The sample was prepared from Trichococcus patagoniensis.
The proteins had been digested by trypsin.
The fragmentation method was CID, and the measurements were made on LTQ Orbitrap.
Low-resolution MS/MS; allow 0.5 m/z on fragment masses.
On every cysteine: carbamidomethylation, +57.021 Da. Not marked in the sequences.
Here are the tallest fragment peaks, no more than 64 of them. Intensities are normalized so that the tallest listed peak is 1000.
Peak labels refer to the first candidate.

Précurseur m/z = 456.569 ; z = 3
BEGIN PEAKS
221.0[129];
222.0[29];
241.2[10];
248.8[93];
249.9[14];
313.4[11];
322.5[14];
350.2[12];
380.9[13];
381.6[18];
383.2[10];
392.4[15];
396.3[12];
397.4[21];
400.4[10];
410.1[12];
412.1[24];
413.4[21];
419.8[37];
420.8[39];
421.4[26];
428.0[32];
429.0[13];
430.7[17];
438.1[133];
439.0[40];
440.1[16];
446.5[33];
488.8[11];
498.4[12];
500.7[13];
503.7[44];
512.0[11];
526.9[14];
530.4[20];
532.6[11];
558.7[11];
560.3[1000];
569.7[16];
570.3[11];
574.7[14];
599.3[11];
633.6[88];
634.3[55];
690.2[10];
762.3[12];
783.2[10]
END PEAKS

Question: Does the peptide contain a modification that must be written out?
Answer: No modification to report.

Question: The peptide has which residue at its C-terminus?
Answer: K (lysine).

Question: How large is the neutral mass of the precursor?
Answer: 1366.685 Da, which is the difference m/z − 1.00728 multiplied by 3.

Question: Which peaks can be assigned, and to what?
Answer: y7^2+ = 446.5; y8^2+ +D = 503.7; y9^2+ +L = 560.3; y10^2+ +F = 633.6; y7-NH3^2+ = 438.1; a2 = 221.0; y6-H2O^3+ or b2 = 248.8

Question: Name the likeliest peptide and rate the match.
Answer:
1) TFLDELKNMEK - 0.98

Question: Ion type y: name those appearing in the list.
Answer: y7, y8, y9 and y10.

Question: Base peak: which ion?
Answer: m/z 560.3 represents y9^2+, namely the last 9 residues (LDELKNMEK), charge 2+.

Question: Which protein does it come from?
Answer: Transcriptional repressor NrdR (nrdR, A0A2T5IQZ1), residues 139 to 149.